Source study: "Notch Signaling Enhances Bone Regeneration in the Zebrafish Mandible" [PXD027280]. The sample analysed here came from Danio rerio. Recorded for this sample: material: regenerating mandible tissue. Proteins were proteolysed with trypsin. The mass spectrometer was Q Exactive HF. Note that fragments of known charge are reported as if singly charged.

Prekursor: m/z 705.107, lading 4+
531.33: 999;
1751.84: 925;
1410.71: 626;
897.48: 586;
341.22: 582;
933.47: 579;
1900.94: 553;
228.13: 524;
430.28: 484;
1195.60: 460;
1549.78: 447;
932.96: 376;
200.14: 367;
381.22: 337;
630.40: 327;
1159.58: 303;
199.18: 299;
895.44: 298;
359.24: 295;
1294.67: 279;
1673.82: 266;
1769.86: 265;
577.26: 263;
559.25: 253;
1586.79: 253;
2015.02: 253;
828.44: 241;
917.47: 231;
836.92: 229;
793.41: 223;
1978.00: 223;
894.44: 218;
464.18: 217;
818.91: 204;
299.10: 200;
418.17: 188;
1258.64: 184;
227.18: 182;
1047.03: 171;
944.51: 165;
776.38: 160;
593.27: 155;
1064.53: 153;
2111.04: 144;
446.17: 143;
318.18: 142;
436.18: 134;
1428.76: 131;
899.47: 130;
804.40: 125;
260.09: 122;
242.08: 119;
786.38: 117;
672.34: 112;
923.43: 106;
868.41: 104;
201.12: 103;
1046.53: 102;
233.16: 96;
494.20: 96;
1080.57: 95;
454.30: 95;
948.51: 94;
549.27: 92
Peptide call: DGSGFLINLIDSPGHVDFSSEVTAALR [moderate] or DGSGFLLNLIDSPGHVDFSSEVTAALR [very weak]
Measured neutral mass: 2816.399 Da
Peaks accounted for (best match): y3 (359.24), y4 (430.28), y5 (531.33), y6 (630.40), y10 (1080.57), y11 (1195.60), y12 (1294.67), y15++ (793.41), y16++ (836.92), y17++ (894.44), y18 (1900.94), y20++ (1064.53), b3 (260.09), b5 (464.18), b6 (577.26), b8 (804.40), b9 (917.47), y17-H2O (1769.86), y20-NH3 (2111.04), b3-H2O (242.08), b4-H2O (299.10), b5-H2O (446.17), b6-H2O (559.25), b7-H2O (672.34), b8-H2O (786.38), b9-H2O (899.47), a5 (436.18), a6 (549.27), internal-LI-CO (199.18), internal-IN-CO (200.14), internal-VT (201.12), internal-LI (227.18), internal-IN (228.13), internal-GFL (318.18), internal-LIN (341.22), internal-LINL (454.30)